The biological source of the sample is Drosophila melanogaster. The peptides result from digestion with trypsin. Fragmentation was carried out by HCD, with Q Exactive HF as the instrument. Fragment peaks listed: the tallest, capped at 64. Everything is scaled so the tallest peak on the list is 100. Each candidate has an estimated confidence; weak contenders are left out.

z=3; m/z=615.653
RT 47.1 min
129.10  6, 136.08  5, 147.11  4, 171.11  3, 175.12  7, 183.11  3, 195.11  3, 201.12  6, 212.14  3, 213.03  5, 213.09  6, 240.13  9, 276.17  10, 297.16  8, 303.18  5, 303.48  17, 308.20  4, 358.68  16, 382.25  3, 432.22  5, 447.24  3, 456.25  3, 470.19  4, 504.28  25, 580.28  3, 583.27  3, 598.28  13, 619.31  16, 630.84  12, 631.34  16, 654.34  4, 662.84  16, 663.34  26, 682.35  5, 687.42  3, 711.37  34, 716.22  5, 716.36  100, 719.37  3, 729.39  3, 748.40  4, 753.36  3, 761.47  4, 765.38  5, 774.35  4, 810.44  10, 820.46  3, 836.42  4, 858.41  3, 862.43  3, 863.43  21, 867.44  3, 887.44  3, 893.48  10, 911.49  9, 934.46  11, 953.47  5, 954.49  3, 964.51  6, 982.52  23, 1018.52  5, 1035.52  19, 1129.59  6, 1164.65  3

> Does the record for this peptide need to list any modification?
None.

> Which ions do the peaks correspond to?
175.12 [y(1)] | 276.17 [y(2)] | 504.28 [y(4)] | 619.31 [y(5)] | 716.36 [y(6)] | 358.68 [y(6)++] | 863.43 [y(7)] | 432.22 [y(7)++] | 934.46 [y(8)] | 1035.52 [y(9)] | 598.28 [b(5)] | 711.37 [b(6)] | 810.44 [b(7)] | 911.49 [b(8)] | 456.25 [b(8)++] | 982.52 [b(9)] | 1129.59 [b(10)] | 580.28 [b(5)-H2O] | 893.48 [b(8)-H2O] | 447.24 [b(8)-H2O++] | 964.51 [b(9)-H2O] | 662.84 [b(12)-NH3++] | 183.11 [internal-VT-H2O] | 201.12 [internal-VT] | 213.09 [internal-PD] | 470.19 [internal-PEDQ] | 583.27 [internal-PEDQI] | 663.34 [b(12)-NH3++ isotope]

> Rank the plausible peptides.
KPEDQIVTAFPDVETR (confidence 99%)

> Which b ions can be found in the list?
b5, b6, b7, b8, b9 and b10.

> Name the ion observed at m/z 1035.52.
Ion: y(9). m/z: 1035.52. Corresponds to the last 9 residues (TAFPDVETR), charge 1+.